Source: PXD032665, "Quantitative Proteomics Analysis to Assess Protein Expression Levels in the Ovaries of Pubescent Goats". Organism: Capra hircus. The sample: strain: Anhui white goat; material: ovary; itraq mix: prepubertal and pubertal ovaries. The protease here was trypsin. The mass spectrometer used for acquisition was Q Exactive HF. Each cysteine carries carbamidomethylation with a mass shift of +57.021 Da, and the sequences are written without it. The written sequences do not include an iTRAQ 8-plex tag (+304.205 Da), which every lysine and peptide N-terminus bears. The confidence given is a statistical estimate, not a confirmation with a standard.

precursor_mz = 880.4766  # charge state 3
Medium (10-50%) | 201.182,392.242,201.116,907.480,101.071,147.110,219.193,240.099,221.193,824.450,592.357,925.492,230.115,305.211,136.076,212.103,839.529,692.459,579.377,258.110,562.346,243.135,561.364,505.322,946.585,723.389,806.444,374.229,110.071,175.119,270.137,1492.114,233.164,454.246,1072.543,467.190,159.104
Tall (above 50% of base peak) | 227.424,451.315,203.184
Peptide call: SISMTTFTQQEIEFLQK 0.99
Modified residues: only the fixed ones
Formula: C104[13C]14H191N27[15N]2O36S
Monoisotopic mass: 2638.4138 Da
Explained intensity: 42%
Backbone bonds with an ion: 11 of 16
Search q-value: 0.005
Protein: Arf-GAP domain and FG repeat-containing protein 1 (AGFG1, A0A452G3Q7)
Protein's organism: Capra hircus
Order not shown by the fragments: T8-E13
Ions assigned: 451.315 (y1); 579.377 (y2); 692.459 (y3); 839.529 (y4); 392.242 (b1); 505.322 (b2); 592.357 (b3); 723.389 (b4); 824.450 (b5); 925.492 (b6); 1072.543 (b7); 561.364 (y2-H2O); 562.346 (y2-NH3); 806.444 (b5-H2O); 907.480 (b6-H2O); 101.071 (Q immonium); 305.211 (tag ion)